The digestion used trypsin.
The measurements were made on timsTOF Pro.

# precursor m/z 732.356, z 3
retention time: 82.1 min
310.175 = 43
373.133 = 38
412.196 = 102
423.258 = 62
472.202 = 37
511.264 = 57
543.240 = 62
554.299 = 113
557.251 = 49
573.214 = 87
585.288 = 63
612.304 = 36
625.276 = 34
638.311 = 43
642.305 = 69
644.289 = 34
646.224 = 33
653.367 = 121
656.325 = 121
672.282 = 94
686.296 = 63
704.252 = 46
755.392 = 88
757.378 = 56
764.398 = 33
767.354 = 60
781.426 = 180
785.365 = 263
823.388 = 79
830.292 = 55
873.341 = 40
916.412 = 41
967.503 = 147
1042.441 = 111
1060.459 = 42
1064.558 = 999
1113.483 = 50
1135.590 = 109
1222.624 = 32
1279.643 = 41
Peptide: IVGGEEAEMGSAPWQVMLYK
Est. probability: 99%
Matched intensity: 79%
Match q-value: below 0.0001
Observed mass: 2194.046 Da
Fragment ions:
310.175: y2
423.258: y3
554.299: y4
653.367: y5
781.426: y6
967.503: y7
1064.558: y8
1135.590: y9
1222.624: y10
1279.643: y11
585.288: b6
656.325: b7
785.365: b8
916.412: b9
1060.459: b11
764.398: y6-NH3
638.311: b7-H2O
767.354: b8-H2O
1042.441: b11-H2O
1113.483: b12-H2O
373.133: GGEE internal
412.196: PWQ internal
511.264: PWQV internal
642.305: PWQVM internal
755.392: PWQVML internal